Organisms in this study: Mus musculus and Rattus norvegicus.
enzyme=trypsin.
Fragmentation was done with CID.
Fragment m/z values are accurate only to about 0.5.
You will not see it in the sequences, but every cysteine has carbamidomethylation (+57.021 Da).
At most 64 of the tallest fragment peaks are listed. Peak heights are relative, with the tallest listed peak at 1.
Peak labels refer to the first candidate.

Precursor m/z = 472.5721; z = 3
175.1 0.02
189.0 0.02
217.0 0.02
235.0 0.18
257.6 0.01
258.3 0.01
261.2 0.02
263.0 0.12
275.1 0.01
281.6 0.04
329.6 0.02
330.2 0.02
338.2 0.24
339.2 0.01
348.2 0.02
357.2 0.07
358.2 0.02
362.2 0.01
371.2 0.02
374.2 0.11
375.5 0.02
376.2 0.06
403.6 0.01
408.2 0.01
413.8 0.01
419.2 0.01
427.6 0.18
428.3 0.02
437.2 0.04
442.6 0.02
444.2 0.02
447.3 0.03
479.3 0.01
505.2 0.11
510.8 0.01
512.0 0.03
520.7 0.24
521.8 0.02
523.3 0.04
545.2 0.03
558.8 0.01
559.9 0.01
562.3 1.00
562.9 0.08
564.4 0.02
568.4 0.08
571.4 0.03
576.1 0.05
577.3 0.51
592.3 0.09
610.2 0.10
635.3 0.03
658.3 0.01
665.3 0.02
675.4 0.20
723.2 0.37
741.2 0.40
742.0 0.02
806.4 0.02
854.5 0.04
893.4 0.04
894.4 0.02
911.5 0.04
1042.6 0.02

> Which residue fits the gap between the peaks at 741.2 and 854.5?
The residue matching the gap of 113.3 is leucine or isoleucine (L/I), residue mass 113.1.

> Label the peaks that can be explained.
374.2 -> y3 +VQK, 505.2 -> y4 +M, 562.3 -> y5 +G, 281.6 -> y5++, 675.4 -> y6 +L, 338.2 -> y6++, 806.4 -> y7 +M, 520.7 -> y9++ +FS, 577.3 -> y10++ +I, 263.0 -> b2 +DF, 376.2 -> b3 +I, 523.3 -> b4 +F, 610.2 -> b5 +S, 741.2 -> b6 +M, 854.5 -> b7 +L, 427.6 -> b7++, 911.5 -> b8 +G, 571.4 -> b10++ +MV, 635.3 -> b11++ +Q, 357.2 -> y3-NH3, 545.2 -> y5-NH3, 568.4 -> y10-H2O++, 592.3 -> b5-H2O, 723.2 -> b6-H2O, 235.0 -> a2

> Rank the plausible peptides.
DFIFSMLGMVQK
Probability correct: 99%

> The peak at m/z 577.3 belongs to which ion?
The peak at m/z 577.3 belongs to y10++, i.e. the last 10 residues (IFSMLGMVQK), charge 2+.